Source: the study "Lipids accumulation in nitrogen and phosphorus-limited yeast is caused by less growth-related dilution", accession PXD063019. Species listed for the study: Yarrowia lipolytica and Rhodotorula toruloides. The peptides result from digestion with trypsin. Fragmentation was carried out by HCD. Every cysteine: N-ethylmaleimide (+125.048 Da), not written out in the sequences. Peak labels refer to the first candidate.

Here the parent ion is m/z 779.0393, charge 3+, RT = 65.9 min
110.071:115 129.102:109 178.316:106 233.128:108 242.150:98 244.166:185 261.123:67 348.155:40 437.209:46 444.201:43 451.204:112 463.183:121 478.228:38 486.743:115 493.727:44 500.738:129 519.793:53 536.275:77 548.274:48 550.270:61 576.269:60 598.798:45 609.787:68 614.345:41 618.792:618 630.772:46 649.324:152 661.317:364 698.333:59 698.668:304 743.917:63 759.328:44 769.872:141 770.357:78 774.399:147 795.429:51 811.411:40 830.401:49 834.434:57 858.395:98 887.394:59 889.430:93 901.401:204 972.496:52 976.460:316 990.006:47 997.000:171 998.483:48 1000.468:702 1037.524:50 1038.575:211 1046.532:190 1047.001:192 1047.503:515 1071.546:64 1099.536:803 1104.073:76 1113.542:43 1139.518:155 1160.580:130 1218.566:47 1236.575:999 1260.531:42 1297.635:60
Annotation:
- y6, 661.317
- y7, 774.399
- y8, 889.430
- y9, 976.460
- y10, 1139.518
- y11, 1236.575
- y11^2, 618.792
- y15^2, 858.395
- b2, 242.150
- b8, 901.401
- b9, 1000.468
- b10, 1099.536
- y1-18, 129.102
- y11-18, 1218.566
- y11-18^2, 609.787
- a10, 1071.546
- int(PY-28), 233.128
- int(PY), 261.123
- int(PYS), 348.155
- int(PYSD), 463.183
- int(PYSDL), 576.269
Plausible peptides:
#1 IQPPSPEQVVPYSDLPESSNK, carrying an aluminium ion in place of three protons (+23.958 Da) at an undetermined site	90%